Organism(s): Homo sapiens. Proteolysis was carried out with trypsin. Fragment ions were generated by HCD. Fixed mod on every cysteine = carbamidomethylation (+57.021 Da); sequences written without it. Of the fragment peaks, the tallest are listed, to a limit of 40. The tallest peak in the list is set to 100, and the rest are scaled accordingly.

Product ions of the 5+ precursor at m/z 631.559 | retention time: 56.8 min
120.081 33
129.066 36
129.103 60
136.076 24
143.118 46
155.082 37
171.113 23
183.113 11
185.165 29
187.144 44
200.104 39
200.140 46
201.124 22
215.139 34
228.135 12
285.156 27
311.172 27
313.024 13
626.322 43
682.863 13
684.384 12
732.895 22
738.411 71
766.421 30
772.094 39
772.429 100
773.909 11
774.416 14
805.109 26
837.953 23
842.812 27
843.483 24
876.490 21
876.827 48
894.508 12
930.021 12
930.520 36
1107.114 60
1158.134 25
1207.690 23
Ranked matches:
- GAAVNLTLVTPEKAIKLAANDFFRHQLSK picked at isotope +1 (0.90)
Modified residues: none | Formula: C143H234N40O40 | Cleavages seen: 11 of 28 | Organism: Homo sapiens | Residues the ladder does not order: G1-A2, V4-L6, P11-K13, L17-K29
Annotation:
120.081 33 immonium F
129.066 36 b2
129.103 60 y1-H2O
136.076 24 n/a
143.118 46 n/a
155.082 37 n/a
171.113 23 n/a
183.113 11 n/a
185.165 29 n/a
187.144 44 n/a
200.104 39 b3
200.140 46 n/a
201.124 22 n/a
215.139 34 n/a
228.135 12 n/a
285.156 27 internal AVN
311.172 27 n/a
313.024 13 n/a
626.322 43 n/a
682.863 13 n/a
684.384 12 n/a
732.895 22 n/a
738.411 71 y19^3
766.421 30 n/a
772.094 39 y20^3
772.429 100 y20^3+i
773.909 11 y13^2
774.416 14 y13^2+i
805.109 26 y21^3
837.953 23 y14^2
842.812 27 y22^3
843.483 24 n/a
876.490 21 y23^3
876.827 48 y23^3+i
894.508 12 y15^2
930.021 12 y16^2
930.520 36 y16^2+i
1107.114 60 y19^2
1158.134 25 n/a
1207.690 23 n/a